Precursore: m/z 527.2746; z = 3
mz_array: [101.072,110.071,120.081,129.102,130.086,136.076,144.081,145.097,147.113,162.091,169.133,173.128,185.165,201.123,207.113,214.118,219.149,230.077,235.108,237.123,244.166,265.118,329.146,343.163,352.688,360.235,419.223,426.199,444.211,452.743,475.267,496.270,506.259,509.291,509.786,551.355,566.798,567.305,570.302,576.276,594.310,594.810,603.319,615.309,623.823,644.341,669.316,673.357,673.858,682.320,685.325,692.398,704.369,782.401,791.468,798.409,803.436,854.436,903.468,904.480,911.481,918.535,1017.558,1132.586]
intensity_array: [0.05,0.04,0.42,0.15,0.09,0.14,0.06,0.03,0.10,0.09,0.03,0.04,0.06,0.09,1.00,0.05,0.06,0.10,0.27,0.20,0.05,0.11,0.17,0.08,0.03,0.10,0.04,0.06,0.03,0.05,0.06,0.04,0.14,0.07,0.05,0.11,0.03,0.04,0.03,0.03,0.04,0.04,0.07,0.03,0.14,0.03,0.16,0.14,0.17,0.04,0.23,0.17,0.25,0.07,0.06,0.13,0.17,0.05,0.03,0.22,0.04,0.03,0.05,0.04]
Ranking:
* SFVNDLTVTQDGRK: 99%
PTMs: none; Calculated mass: 1578.8002 Da; Precursor mass error: +1.1 ppm; Matched intensity: 63%; Source protein: Adipocyte plasma membrane-associated protein (APMAP, Q9HDC9); Taxon: Homo sapiens; Neutral mass: 1578.802 Da
Interpreted peaks:
101.072 → Q immonium
120.081 → F immonium
129.102 → y1-H2O
130.086 → y1-NH3
147.113 → y1
173.128 → internal-TV-CO
201.123 → internal-TV
207.113 → a2
214.118 → internal-VN
230.077 → internal-ND
235.108 → b2
329.146 → internal-VND
343.163 → internal-NDL
352.688 → y6^2
360.235 → y3
444.211 → internal-NDLT
452.743 → y8^2
475.267 → y4
509.291 → y9^2
566.798 → y10^2
603.319 → y5
615.309 → y11-NH3^2
623.823 → y11^2
673.357 → y12^2
673.858 → y12^2 iso1
704.369 → y6
803.436 → y7
904.480 → y8
1017.558 → y9
1132.586 → y10

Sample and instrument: The sample originates from Homo sapiens. The data were collected using HCD fragmentation.